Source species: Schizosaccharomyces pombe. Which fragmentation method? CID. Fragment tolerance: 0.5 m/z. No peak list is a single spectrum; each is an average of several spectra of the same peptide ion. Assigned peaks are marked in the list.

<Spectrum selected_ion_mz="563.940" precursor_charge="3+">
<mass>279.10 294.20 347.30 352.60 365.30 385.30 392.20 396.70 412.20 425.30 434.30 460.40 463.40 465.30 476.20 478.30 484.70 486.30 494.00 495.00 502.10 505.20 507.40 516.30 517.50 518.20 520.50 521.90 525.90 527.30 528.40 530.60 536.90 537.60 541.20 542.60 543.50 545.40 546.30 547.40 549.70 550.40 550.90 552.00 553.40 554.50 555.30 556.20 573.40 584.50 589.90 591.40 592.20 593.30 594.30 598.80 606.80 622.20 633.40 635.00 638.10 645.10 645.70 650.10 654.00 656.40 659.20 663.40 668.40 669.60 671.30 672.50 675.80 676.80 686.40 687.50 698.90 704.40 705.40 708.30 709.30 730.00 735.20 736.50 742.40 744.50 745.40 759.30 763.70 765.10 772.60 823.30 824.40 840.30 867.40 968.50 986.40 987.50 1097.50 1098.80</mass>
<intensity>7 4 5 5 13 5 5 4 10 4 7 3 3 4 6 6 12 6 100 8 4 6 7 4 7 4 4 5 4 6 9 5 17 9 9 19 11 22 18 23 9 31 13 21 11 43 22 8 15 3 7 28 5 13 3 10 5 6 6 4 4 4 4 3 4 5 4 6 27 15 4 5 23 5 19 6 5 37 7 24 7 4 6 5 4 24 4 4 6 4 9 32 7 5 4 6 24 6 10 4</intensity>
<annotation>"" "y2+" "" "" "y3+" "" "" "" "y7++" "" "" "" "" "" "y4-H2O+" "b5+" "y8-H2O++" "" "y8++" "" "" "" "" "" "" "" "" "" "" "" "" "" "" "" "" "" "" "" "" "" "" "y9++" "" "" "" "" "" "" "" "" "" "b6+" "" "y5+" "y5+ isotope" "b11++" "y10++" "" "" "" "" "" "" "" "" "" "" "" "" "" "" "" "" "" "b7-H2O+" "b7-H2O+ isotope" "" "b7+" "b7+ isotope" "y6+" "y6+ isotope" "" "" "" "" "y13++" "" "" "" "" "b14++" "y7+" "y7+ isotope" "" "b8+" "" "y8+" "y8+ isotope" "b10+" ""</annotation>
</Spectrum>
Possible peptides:
1. TTGFALIYDDVEAM(ox)K (secure)
Modifications: oxidation on M14 | Chemical formula: C75H116N16O26S | Calculated mass: 1688.7967 Da | Explained intensity: 43% | Bond coverage: 11 of 14 | Protein match: Small ribosomal subunit protein eS24A (rps2401, O13784) | Location: 69-83 | Protein's organism: Schizosaccharomyces pombe | Order not fixed by the main ion series: G3-A5